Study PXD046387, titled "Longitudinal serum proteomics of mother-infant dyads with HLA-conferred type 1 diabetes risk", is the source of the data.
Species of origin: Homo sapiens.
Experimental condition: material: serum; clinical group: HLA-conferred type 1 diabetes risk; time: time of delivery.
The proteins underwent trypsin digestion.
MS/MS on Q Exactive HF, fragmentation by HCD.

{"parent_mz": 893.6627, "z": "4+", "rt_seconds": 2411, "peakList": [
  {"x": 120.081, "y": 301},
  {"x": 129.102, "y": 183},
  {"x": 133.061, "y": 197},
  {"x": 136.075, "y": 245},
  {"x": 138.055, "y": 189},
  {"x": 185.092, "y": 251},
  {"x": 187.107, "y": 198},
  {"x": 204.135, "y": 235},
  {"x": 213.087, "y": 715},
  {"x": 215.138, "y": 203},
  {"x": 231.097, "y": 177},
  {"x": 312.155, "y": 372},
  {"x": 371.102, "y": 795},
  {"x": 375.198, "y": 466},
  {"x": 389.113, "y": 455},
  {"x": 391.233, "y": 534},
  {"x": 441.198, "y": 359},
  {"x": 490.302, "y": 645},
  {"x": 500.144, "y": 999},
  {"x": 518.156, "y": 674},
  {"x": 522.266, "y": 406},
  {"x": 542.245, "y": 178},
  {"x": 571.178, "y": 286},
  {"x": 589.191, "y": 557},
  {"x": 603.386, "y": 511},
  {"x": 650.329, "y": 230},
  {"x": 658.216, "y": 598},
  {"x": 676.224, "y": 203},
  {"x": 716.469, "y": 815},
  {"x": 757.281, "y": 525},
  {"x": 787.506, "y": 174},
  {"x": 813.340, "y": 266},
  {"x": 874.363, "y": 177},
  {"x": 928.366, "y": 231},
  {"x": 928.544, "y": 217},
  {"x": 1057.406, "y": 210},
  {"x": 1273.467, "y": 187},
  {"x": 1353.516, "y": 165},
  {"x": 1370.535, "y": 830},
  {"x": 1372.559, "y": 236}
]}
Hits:
- C[Pyro-carbamidomethyl]SGTEASVVAPPPVVLLPDVETPSEEDC[Carbamidomethyl]MFGNGK - 35%
Measured neutral mass: 3570.622 Da
Labelled peaks: 204.14 (y(2)), 375.20 (y(4)), 522.27 (y(5)), 813.34 (y(7)), 928.37 (y(8)), 1057.41 (y(9)), 1370.54 (y(12)), 389.11 (b(4)), 518.16 (b(5)), 589.19 (b(6)), 676.22 (b(7)), 874.36 (b(9)), 129.10 (y(1)-H2O), 187.11 (y(2)-NH3), 1353.52 (y(12)-NH3), 371.10 (b(4)-H2O), 500.14 (b(5)-H2O), 571.18 (b(6)-H2O), 658.22 (b(7)-H2O), 757.28 (b(8)-H2O), 185.09 (internal-PS), 213.09 (internal-PD), 231.10 (internal-TE), 312.16 (internal-PDV), 391.23 (internal-PPPV), 441.20 (internal-PDVE), 490.30 (internal-PPPVV), 542.25 (internal-PDVET), 603.39 (internal-PPPVVL), 120.08 (Imm-F)